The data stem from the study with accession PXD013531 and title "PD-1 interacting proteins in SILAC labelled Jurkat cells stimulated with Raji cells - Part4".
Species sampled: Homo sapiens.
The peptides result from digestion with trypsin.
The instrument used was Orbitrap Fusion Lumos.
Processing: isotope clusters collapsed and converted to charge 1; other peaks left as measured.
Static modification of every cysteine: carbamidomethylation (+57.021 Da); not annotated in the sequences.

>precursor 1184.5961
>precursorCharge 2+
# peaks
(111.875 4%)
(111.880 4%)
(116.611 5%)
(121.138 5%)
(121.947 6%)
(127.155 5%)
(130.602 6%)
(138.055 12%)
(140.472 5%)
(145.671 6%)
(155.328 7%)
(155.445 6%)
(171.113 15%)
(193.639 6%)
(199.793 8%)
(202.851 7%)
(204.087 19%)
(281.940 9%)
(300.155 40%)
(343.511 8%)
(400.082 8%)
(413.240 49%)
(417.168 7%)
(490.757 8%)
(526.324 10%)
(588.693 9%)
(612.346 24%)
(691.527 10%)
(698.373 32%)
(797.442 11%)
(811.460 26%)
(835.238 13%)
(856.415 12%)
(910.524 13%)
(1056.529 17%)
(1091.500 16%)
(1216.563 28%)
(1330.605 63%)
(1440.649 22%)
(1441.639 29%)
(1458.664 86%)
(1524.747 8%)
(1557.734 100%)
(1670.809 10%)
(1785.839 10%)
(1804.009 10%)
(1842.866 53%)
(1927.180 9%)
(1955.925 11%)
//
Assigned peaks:
y5 612.346
y7 +ED 856.415
y9 +SL 1056.529
y10 +C 1216.563
y11 +N 1330.605
y12 +Q 1458.664
y13 +V 1557.734
y14 +I 1670.809
y15 +D 1785.839
y16 +G 1842.866
b2 +AV 171.113
b3 +E 300.155
b4 +L 413.240
b5 +L 526.324
b7 +GD 698.373
b8 +I 811.460
b9 +V 910.524
y12-H2O 1440.649
y12-NH3 1441.639
Interpretation: AVELLGDIVQNCSLEDSQIEK[Label:13C(6)15N(2)]
How sure: 99%
Lower-ranked matches: none
PTMs: a heavy SILAC label on K21
Calculated mass: 2367.1719 Da
Bond coverage: 13 of 20
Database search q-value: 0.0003
Protein match: Cytochrome b-c1 complex subunit 1, mitochondrial (UQCRC1, P31930)
Taxon: Homo sapiens
Stretches of unproven order: A1-V2, S13-L14, E15-D16, S17-K21